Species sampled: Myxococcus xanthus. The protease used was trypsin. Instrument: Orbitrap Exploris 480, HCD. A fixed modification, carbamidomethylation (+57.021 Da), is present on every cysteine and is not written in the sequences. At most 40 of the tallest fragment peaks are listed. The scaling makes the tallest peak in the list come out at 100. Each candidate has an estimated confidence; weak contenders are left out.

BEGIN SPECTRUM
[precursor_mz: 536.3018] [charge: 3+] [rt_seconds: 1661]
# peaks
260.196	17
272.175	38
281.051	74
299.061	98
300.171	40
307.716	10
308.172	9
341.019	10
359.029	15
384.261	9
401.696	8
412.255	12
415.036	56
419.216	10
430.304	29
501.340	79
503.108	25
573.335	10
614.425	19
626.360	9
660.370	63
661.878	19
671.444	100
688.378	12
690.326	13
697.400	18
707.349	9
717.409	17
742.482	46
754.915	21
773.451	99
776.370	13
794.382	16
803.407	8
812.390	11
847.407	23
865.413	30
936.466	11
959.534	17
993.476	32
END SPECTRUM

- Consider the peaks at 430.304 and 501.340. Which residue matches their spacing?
  For a gap of 71.036, the match is alanine (A), with residue mass 71.037.

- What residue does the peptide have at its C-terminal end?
  K, that is, lysine.

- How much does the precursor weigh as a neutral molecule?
  The m/z less the proton mass (1.00728), all multiplied by 3, is 1605.884 Da.

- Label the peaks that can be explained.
  m/z 260.196: y2 +IK
m/z 430.304: y4 +GL
m/z 501.340: y5 +A
m/z 614.425: y6 +I
m/z 307.716: y6 2+
m/z 671.444: y7 +G
m/z 742.482: y8 +A
m/z 661.878: y14 2+
m/z 707.349: b7
m/z 794.382: b8 +S
m/z 865.413: b9 +A
m/z 936.466: b10 +A
m/z 993.476: b11 +G
m/z 690.326: b7-NH3
m/z 776.370: b8-H2O
m/z 847.407: b9-H2O
m/z 308.172: internal-IGH

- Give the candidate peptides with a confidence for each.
  #1 GNIGHLDSAAGIAGLIK | 99%

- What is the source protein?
  Non-ribosomal peptide synthetase (BHS09_21210, A0AAE6KTE9), residues 1490 to 1506.